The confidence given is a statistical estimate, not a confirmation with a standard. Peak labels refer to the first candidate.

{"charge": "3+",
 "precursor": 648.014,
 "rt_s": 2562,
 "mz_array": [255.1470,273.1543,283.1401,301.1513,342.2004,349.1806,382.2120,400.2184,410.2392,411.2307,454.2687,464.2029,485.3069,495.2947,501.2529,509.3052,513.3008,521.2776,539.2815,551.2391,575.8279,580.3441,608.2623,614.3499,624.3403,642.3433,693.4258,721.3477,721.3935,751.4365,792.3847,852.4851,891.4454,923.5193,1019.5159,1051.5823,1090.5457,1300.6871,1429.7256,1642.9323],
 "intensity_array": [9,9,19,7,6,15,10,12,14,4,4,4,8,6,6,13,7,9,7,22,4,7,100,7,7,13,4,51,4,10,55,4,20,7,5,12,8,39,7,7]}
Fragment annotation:
ion	m/z
y3	349.18
y4	464.20
y5	551.24
y6	608.26
y7	721.35
y8	792.38
y9	891.45
y10	1019.52
y11	1090.55
y13	1300.69
y14	1429.73
b4	301.15
b5	400.22
b6	513.30
b7	642.34
b9	852.49
b10	923.52
b11	1051.58
y10-H2O++	501.25
b4-H2O	283.14
b5-H2O	382.21
b6-H2O	495.29
b7-H2O	624.34
b8-H2O	721.39
a4	273.15
a6	485.31
a7	614.35
internal-VLE	342.20
internal-PLAQ	410.24
internal-PLAQV	509.31
internal-PLAQVA	580.34
Proposed peptides:
* GGSVVLEPLAQVALGSDSSR	99%
Modified residues: none
Theoretical neutral mass: 1941.0167 Da
Explained intensity: 90%
Bond coverage: 13 of 19
From protein: LPS-assembly protein LptD (lptD, A0A0H3CA88)
Position in protein: 551-570
Protein's organism: Caulobacter vibrioides
Measured neutral mass: 1941.020 Da
Order taken from the database: G1-V4, P8-L9, S18-R20

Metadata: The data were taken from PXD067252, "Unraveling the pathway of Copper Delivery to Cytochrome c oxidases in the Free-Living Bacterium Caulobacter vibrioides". Sampled organism(s): Caulobacter vibrioides NA1000. The sample: strain: NA1000; material: whole cells. The digestion used trypsin. Source instrument: timsTOF Pro.